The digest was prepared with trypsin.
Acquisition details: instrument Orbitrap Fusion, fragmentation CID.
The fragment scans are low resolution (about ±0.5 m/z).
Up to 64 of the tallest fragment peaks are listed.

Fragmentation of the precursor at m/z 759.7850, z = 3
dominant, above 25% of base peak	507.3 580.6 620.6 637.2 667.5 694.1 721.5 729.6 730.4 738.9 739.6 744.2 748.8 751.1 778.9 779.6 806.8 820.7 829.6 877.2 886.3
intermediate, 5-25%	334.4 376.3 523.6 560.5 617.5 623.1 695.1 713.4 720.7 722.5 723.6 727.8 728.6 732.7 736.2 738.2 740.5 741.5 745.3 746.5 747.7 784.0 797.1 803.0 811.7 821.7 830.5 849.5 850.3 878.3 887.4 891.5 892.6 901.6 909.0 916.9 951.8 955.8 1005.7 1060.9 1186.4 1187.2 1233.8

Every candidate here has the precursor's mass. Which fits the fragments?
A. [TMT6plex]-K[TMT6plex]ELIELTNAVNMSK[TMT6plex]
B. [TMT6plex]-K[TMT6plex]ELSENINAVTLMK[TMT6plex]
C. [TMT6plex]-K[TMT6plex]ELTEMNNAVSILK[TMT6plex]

Best fit: B

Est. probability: 0.99
Annotation: 729.6 (b(9)++) | 694.1 (b(8)++) | 637.2 (b(7)++) | 820.7 (y(5)+) | 721.5 (y(4)+) | 829.6 (b(3)+ or b(11)++) | 877.2 (b(12)-H2O++) | 778.9 (b(10)++) | 507.3 (y(2)+) | 620.6 (y(3)+) | 886.3 (b(12)++) | 580.6 (b(6)++) | 1005.7 (y(7)+) | 722.5 (y(4)+ 13C) | 891.5 (y(6)+) | 951.8 (b(13)++) | 821.7 (y(5)+ 13C) | 376.3 (y(1)+) | 523.6 (b(5)++) | 811.7 (b(3)-H2O+)